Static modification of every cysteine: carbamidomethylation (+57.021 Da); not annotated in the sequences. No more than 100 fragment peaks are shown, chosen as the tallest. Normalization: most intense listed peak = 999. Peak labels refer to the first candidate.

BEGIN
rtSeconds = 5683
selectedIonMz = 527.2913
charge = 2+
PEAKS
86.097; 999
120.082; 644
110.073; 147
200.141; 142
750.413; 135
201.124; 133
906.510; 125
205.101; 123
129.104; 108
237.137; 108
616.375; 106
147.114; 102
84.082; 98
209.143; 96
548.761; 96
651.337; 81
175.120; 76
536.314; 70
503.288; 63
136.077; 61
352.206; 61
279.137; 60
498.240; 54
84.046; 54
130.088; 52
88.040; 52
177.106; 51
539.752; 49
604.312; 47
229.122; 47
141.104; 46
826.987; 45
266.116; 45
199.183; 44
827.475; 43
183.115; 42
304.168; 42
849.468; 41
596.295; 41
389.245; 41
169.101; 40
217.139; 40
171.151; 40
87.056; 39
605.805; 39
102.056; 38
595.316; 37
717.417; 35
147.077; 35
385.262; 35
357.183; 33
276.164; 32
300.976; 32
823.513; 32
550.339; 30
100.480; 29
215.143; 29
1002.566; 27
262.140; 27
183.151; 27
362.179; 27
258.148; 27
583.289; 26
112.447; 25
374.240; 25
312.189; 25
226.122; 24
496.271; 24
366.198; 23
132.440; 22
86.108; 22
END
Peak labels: Imm-L/I at 86.10 | Imm-F at 120.08 | y6 at 750.41 | y8 at 906.51 | b2 at 205.10 | y1-18 at 129.10 | y1 at 147.11 | Imm-K-17 at 84.08 | y5 at 651.34 | y4 at 536.31 | Imm-E-18 at 84.05 | y1-17 at 130.09 | Imm-D at 88.04 | a2 at 177.11 | b3 at 304.17 | y7 at 849.47 | y3 at 389.25 | Imm-E at 102.06 | y2 at 276.16 | y2-18 at 258.15
Proposed peptide: FGVVDFLEK (0.99)
Modifications: none; Theoretical neutral mass: 1052.5542 Da; Mass error: +13.1 ppm; Share of listed intensity explained: 54%; Bond coverage: 8 of 8; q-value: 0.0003; Source protein: Transmembrane protein 245 (TMEM245, Q9H330); Species: Homo sapiens; Neutral mass: 1052.568 Da; Residues the ladder does not order: none

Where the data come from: This sample is of Homo sapiens origin. The sample: strain: HK-2; material: cells. Proteolysis: trypsin. Which instrument and fragmentation? Q Exactive and HCD.